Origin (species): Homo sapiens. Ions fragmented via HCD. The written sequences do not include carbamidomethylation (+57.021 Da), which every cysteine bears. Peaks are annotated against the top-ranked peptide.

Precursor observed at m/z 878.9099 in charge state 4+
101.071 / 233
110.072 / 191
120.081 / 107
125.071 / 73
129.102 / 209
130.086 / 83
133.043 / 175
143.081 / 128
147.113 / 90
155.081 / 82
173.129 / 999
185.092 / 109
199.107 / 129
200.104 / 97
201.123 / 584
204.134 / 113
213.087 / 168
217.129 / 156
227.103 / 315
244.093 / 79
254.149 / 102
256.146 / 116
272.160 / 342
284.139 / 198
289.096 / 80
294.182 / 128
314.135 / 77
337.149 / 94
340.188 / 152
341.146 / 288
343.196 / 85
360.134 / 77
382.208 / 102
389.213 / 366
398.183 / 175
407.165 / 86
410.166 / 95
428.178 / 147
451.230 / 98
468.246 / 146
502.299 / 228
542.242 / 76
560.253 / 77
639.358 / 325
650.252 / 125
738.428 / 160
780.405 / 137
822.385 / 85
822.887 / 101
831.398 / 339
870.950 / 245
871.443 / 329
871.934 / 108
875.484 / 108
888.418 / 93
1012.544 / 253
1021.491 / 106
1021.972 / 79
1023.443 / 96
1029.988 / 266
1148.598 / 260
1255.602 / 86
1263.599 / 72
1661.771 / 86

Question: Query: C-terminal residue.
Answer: The residue is lysine (K).

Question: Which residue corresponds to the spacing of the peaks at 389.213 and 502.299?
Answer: The spacing of 113.086 matches leucine or isoleucine (L/I), whose residue mass is 113.084.

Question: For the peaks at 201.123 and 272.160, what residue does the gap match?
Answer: The gap equals 71.037 and corresponds to alanine (A), which has a residue mass of 71.037.

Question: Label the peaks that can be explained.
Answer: 147.113 (y1), 204.134 (y2), 389.213 (y4), 502.299 (y5), 639.358 (y6), 738.428 (y7), 875.484 (y8), 1012.544 (y9), 831.398 (y15^2+), 888.418 (y16^2+), 1029.988 (y18^2+), 1263.599 (y22^2+), 201.123 (b2), 272.160 (b3), 343.196 (b4), 560.253 (b6), 129.102 (y1-H2O), 130.086 (y1-NH3), 822.385 (y15-H2O^2+), 822.887 (y15-NH3^2+), 254.149 (b3-H2O), 382.208 (b5-H2O), 542.242 (b6-H2O), 173.129 (a2), 143.081 (internal AA), 155.081 (internal PG), 185.092 (internal SP), 199.107 (internal PE-CO), 200.104 (internal AAG), 213.087 (internal PD), 227.103 (internal PE), 244.093 (internal DQ), 256.146 (internal PW-CO), 284.139 (internal PW), 289.096 (internal AGC), 314.135 (internal SPE), 340.188 (internal PEL), 341.146 (internal PDQ), 360.134 (internal AAGC), 398.183 (internal PWN), 407.165 (internal PGHD), 428.178 (internal PDQS), 468.246 (internal PELQ), 650.252 (internal PGHDQD), 101.071 (imm. Q), 110.072 (imm. H), 133.043 (imm. C(cam))

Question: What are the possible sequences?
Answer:
1. TVAAGCPDQSPELQPWNPGHDQDHHVHIGQGK [99%]

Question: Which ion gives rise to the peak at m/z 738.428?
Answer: The ion y7 gives the peak at m/z 738.428; it corresponds to the last 7 residues (VHIGQGK), charge 1+.

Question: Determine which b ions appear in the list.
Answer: b2, b3, b4 and b6.